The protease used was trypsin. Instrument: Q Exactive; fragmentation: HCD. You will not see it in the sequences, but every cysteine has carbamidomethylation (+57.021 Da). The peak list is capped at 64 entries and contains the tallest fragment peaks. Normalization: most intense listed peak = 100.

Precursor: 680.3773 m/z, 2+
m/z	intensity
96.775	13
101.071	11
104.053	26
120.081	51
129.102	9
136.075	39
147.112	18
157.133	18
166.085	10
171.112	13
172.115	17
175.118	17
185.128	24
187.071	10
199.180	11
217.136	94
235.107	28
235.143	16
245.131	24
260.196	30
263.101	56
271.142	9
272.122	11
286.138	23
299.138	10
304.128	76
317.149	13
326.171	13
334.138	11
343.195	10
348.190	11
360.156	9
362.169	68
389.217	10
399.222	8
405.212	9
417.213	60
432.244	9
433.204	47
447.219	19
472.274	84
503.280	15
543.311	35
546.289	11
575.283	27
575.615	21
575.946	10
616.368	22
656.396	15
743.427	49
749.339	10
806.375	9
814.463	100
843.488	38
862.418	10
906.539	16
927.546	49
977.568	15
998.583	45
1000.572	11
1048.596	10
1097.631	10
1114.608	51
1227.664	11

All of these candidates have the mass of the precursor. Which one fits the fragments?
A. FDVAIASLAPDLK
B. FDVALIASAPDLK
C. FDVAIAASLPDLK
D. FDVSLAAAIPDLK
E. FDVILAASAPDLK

Answer: A (FDVAIASLAPDLK).

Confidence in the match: confident, 99%
Interpreted peaks: imm F 120.081; y1-H2O 129.102; y1 147.112; internal AI-CO 157.133; internal VA 171.112; internal AI 185.128; a2 235.107; y2 260.196; b2 263.101; internal DVA 286.138; internal PDL 326.171; internal AIAS 343.195; b3 362.169; y8-NH3++ 399.222; a4 405.212; b4 433.204; y4 472.274; y5 543.311; b5 546.289; y6 656.396; y7 743.427; y8 814.463; y9 927.546; y10 998.583